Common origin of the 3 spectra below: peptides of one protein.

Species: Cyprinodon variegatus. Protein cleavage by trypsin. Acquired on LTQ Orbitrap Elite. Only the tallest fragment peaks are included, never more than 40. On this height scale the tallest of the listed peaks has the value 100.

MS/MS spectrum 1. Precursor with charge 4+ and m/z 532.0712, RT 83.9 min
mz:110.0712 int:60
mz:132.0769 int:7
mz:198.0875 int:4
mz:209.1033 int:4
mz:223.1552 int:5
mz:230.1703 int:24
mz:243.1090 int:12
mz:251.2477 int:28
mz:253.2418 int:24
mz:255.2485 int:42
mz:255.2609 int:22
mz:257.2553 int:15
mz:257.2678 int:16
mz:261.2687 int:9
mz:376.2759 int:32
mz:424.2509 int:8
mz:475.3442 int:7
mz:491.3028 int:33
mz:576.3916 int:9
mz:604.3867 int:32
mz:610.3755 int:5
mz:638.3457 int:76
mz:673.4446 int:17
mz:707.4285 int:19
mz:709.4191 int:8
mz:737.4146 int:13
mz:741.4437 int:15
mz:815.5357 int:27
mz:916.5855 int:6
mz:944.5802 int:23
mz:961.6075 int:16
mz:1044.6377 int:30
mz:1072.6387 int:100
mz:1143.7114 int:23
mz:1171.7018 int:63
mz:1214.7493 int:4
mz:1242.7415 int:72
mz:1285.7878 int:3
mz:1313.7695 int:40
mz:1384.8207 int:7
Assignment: [TMT6plex]-K[TMT6plex]LDEQVAAAHLDK[TMT6plex] (confident)
Labelled peaks: 376.2759 is y1 +K[TMT6plex], 491.3028 is y2 +D, 604.3867 is y3 +L, 741.4437 is y4 +H, 815.5357 is b3 +[TMT6plex]-K[TMT6plex]LD, 944.5802 is b4 +E, 1072.6387 is b5 +Q, 1171.7018 is b6 +V, 1242.7415 is b7 +A, 1313.7695 is b8 +A, 1384.8207 is b9 +A, 916.5855 is a4, 1044.6377 is a5, 1143.7114 is a6, 1214.7493 is a7, 1285.7878 is a8, 209.1033 is int(AH), 110.0712 is Imm-H, 230.1703 is intact tag

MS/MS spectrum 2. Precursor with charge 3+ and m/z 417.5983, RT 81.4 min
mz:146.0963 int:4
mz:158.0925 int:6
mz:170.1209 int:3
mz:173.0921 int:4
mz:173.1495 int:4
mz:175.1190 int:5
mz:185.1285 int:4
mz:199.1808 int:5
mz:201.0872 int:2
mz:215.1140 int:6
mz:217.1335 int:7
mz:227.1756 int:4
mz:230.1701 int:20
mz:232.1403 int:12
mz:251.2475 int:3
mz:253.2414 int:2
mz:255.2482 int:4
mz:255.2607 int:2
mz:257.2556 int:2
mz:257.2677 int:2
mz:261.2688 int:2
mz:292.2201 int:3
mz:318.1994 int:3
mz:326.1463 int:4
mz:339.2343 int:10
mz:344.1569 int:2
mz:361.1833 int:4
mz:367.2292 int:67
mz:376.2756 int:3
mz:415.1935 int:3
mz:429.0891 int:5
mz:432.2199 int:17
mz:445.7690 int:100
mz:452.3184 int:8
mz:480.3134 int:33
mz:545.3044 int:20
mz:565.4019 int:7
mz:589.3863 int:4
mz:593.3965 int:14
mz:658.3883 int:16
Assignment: [TMT6plex]-HIIILAEGR (confident)
Labelled peaks: 175.1190 is y1 +R, 232.1403 is y2 +G, 361.1833 is y3 +E, 432.2199 is y4 +A, 545.3044 is y5 +L, 658.3883 is y6 +I, 367.2292 is b1 +[TMT6plex]-H, 480.3134 is b2 +I, 593.3965 is b3 +I, 158.0925 is y1-NH3, 215.1140 is y2-NH3, 344.1569 is y3-NH3, 415.1935 is y4-NH3, 339.2343 is a1, 452.3184 is a2, 565.4019 is a3, 173.0921 is int(AE-CO), 185.1285 is int(LA), 199.1808 is int(II-CO), 201.0872 is int(AE), 227.1756 is int(II), 230.1701 is intact tag

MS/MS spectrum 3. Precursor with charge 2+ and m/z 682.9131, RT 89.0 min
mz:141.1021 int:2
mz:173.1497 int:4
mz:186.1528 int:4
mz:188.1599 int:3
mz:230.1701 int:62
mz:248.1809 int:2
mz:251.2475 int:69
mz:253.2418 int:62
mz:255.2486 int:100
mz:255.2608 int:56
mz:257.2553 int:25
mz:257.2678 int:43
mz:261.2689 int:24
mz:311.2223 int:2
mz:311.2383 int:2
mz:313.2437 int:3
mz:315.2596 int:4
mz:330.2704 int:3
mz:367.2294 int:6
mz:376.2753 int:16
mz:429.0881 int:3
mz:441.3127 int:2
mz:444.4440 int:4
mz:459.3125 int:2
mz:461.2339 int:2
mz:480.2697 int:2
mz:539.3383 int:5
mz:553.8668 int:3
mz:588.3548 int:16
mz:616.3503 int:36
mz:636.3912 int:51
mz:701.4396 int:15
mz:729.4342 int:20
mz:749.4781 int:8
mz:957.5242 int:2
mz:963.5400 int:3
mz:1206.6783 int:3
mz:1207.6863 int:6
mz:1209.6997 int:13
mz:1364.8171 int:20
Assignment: [Acetyl]-SEK[TMT6plex]LPYK[TMT6plex] (confident)
Labelled peaks: 376.2753 is y1 +K[TMT6plex], 539.3383 is y2 +Y, 636.3912 is y3 +P, 749.4781 is y4 +L, 553.8668 is y5(2+) +K[TMT6plex], 616.3503 is b3 +[Acetyl]-SEK[TMT6plex], 729.4342 is b4 +L, 588.3548 is a3, 701.4396 is a4, 1364.8171 is p, 230.1701 is intact tag

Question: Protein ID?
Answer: adenosylhomocysteinase (A0A3Q2DK66).

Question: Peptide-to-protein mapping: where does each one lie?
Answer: SEKLPYK (2-8), HIIILAEGR (336-344), KLDEQVAAAHLDK (390-402).

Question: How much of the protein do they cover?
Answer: The protein has 433 residues and they cover 29 of them (7%).